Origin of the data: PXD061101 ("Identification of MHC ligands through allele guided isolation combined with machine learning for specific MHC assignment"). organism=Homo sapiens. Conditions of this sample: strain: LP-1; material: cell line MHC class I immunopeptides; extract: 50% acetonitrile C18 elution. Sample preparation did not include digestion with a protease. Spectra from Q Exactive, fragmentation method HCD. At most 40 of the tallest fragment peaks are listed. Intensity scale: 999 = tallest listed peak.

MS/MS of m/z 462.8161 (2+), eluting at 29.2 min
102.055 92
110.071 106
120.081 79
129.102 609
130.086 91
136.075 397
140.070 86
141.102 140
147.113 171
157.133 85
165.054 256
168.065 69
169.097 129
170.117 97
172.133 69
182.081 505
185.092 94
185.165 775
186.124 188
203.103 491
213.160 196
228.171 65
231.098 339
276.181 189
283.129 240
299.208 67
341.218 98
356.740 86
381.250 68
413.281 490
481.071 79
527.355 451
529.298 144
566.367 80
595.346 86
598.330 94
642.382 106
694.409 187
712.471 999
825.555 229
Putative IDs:
* VLGKPLGLK: very high
Precursor error: +0.9 ppm; Bonds covered: 4 of 8; Protein's organism: Homo sapiens; Neutral mass: 923.618 Da; Order taken from the database: G3-K4, P5-L8
Fragment matches: 147.113 y1; 527.355 y5; 712.471 y7; 356.740 y7(2+); 825.555 y8; 413.281 y8(2+); 213.160 b2; 129.102 y1-H2O; 130.086 y1-NH3; 299.208 y3-H2O; 381.250 b4-NH3; 185.165 a2; 186.124 int. GK